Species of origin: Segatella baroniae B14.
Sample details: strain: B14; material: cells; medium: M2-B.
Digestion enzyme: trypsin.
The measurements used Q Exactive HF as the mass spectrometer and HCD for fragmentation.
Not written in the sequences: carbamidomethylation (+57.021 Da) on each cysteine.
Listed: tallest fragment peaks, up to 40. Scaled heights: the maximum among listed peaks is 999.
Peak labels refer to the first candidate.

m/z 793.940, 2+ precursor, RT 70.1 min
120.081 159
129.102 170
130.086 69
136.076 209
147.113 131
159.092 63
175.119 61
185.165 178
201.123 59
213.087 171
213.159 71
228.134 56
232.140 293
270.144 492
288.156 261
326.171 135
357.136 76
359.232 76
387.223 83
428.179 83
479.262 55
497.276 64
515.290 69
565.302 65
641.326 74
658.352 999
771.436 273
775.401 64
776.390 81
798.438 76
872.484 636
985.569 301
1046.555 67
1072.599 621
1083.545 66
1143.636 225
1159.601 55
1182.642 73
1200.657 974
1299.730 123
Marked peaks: 175.119 y1 +R; 232.140 y2 +G; 658.352 y6; 771.436 y7 +I; 872.484 y8 +T; 985.569 y9 +L; 1072.599 y10 +S; 1143.636 y11 +A; 1200.657 y12 +G; 1299.730 y13 +V; 288.156 b3 +SSL; 387.223 b4 +V; 641.326 y6-NH3; 1182.642 y12-H2O; 270.144 b3-H2O; 497.276 b6-H2O; 798.438 b9-H2O; 359.232 a4; 185.165 internal LV-CO; 201.123 internal SL; 213.159 internal LV; 228.134 internal VGA
Proposed sequence: SSLVGASLTIPITDGR, confident
Formula: C68H119N19O24 | Calculated mass: 1585.8675 Da | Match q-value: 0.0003 | Source protein: Alpha-1,6-glucosidase, pullulanase-type (PBR_0466, D8DUI6)